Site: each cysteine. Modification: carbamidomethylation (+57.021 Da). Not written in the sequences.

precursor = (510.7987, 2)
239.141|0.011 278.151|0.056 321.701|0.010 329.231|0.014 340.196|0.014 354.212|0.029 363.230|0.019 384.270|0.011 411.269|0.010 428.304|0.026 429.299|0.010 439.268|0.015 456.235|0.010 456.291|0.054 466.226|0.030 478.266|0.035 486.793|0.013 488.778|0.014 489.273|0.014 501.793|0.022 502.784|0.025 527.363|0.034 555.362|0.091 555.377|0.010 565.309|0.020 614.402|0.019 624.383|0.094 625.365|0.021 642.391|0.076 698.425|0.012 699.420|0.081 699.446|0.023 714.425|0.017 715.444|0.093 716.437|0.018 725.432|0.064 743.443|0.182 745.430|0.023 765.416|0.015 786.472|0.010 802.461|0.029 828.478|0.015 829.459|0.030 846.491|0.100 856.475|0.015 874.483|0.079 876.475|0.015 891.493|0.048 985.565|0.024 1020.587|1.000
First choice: RVTVVSTMK
Estimated probability: 0.99
PTMs: none; Elemental formula: C43H81N13O13S; Calculated monoisotopic mass: 1019.5798 Da; Explained intensity: 78%; Bonds covered: 6 of 8; Protein match: NYN domain protein (CCNA_01619, A0A0H3C8E5); Location: 137-145; Protein's organism: Caulobacter vibrioides
Peaks accounted for: 278.15 y2; 466.23 y4; 565.31 y5; 765.42 y7; 456.29 b4; 555.36 b5; 642.39 b6; 321.70 b6++; 743.44 b7; 874.48 b8; 340.20 b3-NH3; 439.27 b4-NH3; 624.38 b6-H2O; 625.37 b6-NH3; 725.43 b7-H2O; 856.48 b8-H2O; 329.23 a3; 527.36 a5; 614.40 a6; 715.44 a7; 846.49 a8; 501.79 prec-H2O++; 1020.59 prec

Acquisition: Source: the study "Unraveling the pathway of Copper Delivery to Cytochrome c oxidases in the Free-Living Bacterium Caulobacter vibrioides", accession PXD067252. Organism of origin: Caulobacter vibrioides NA1000. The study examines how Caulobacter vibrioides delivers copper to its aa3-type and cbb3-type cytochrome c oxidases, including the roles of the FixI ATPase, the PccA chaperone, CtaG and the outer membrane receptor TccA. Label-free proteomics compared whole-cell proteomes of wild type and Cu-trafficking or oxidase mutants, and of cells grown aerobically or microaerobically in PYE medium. Recorded for this sample: strain: NA1000; material: whole cells. Peptides were generated by digestion with trypsin. The instrument was timsTOF Pro.